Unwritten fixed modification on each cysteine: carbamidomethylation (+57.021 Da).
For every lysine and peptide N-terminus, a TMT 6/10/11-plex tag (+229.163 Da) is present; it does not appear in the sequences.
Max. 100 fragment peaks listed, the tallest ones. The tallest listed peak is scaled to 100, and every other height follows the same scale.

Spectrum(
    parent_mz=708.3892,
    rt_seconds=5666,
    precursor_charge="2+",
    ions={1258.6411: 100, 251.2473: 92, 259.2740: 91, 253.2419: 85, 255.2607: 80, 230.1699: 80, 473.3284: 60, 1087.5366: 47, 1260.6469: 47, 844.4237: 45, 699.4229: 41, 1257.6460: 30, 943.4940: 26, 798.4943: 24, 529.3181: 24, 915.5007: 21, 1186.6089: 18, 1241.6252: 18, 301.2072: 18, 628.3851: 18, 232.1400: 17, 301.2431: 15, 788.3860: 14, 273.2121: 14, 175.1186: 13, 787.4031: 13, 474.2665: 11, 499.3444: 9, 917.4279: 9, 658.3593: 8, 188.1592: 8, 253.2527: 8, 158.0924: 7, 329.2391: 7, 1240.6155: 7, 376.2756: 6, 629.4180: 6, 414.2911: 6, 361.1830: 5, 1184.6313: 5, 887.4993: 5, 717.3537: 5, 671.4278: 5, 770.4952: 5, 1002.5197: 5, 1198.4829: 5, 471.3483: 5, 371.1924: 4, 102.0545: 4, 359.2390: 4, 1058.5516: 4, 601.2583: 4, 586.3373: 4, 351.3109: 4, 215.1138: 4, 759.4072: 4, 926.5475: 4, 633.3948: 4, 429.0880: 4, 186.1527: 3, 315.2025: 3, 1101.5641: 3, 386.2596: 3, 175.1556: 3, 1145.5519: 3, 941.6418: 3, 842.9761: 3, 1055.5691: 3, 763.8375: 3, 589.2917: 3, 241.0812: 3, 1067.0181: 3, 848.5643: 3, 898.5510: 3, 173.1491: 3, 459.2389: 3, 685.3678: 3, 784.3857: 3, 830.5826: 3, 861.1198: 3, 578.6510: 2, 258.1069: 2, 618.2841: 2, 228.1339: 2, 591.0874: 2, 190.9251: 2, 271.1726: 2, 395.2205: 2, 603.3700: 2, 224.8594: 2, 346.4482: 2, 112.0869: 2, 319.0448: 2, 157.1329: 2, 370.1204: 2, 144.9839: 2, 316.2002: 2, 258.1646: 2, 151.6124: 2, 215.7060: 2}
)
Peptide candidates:
1. VGLEAVQEEGR (near certain)
Formula: C57[13C]4H103N16[15N]O21 | Calculated mass: 1414.7619 Da | Precursor mass error: +1.4 ppm | Matched intensity: 27% | Bonds covered: 10 of 10 | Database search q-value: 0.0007 | Source protein: PLAT domain-containing protein (MGAL_10B034120, A0A8B6ER29) | Location: 647-657 | Residues whose order the peaks leave open: none
Annotation: 102.0545 E immonium | 112.0869 R-NH3 immonium | 158.0924 y1-NH3+ | 175.1186 y1+ | 215.1138 y2-NH3+ | 230.1699 intact tag | 232.1400 y2+ | 301.2431 a1+ | 329.2391 b1+ | 361.1830 y3+ | 386.2596 b2+ | 471.3483 a3+ | 499.3444 b3+ | 601.2583 y5-NH3+ | 618.2841 y5+ | 628.3851 b4+ | 671.4278 a5+ | 699.4229 b5+ | 717.3537 y6+ | 770.4952 a6+ | 788.3860 y7+ | 798.4943 b6+ | 898.5510 a7+ | 917.4279 y8+ | 926.5475 b7+ | 1087.5366 y10+ | 1184.6313 b9+
Probably mixed in: ALDEEGVPK, charge 2, m/z 708.41; its peaks: 376.2756 y1+ | 414.2911 b2+ | 473.3284 y2+ | 529.3181 b3+ | 629.4180 y4+ | 658.3593 b4+ | 787.4031 b5+ | 844.4237 b6+ | 887.4993 y6+ | 943.4940 b7+

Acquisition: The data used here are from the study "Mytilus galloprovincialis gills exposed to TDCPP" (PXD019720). The material is from Mytilus galloprovincialis. Sample details: run type: fraction series; material: gills; mixed conditions: control, solvent control (acetone) and TDCPP 10 µg/L at 7 and 28 days; extract: high pH reversed-phase peptide fraction; fraction: fraction 1. Proteolysis was carried out with trypsin. Run on LTQ Orbitrap Elite.